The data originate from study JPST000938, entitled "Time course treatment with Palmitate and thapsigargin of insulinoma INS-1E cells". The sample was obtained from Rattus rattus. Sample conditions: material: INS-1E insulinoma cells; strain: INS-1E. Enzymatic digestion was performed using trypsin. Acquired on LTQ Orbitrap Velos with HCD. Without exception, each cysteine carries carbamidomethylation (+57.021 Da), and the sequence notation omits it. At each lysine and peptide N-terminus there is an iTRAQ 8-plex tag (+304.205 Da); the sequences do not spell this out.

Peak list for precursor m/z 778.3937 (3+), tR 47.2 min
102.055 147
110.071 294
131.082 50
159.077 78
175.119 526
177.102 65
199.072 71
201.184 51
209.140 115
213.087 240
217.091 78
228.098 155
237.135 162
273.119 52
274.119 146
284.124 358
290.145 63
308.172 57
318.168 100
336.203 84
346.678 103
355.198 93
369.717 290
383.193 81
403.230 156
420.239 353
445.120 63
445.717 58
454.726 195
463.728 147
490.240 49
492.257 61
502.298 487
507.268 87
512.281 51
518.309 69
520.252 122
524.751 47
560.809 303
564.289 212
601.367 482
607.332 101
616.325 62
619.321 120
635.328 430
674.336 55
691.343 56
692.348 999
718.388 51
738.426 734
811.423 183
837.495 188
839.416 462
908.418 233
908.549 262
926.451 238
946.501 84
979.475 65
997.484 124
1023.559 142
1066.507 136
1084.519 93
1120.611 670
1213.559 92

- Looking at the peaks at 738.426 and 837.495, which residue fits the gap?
  Spacing 99.069 -> valine (V), residue mass 99.068.

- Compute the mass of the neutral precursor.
  (m/z − 1.00728) × 3 = 2332.159 Da.

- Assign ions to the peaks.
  [(175.119, "y1"), (290.145, "y2"), (403.230, "y3"), (502.298, "y4"), (601.367, "y5"), (738.426, "y6"), (369.717, "y6(2+)"), (837.495, "y7"), (1023.559, "y9"), (512.281, "y9(2+)"), (1120.611, "y10"), (560.809, "y10(2+)"), (420.239, "b1"), (507.268, "b2"), (564.289, "b3"), (635.328, "b4"), (692.348, "b5"), (839.416, "b6"), (926.451, "b7"), (997.484, "b8"), (1084.519, "b9"), (1213.559, "b10"), (273.119, "y2-17"), (616.325, "y11-18(2+)"), (674.336, "b5-18"), (979.475, "b8-18"), (1066.507, "b9-18"), (607.332, "a4"), (811.423, "a6"), (131.082, "internal-SA-28"), (159.077, "internal-SA"), (209.140, "internal-VH-28"), (213.087, "internal-PD"), (237.135, "internal-VH"), (284.124, "internal-PDA"), (308.172, "internal-AVH"), (336.203, "internal-VHV"), (383.193, "internal-PDAV"), (520.252, "internal-PDAVH"), (619.321, "internal-PDAVHV"), (102.055, "imm E"), (110.071, "imm H")]

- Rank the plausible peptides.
  DSGAGFSASEPDAVHVVLDR
How sure: 0.99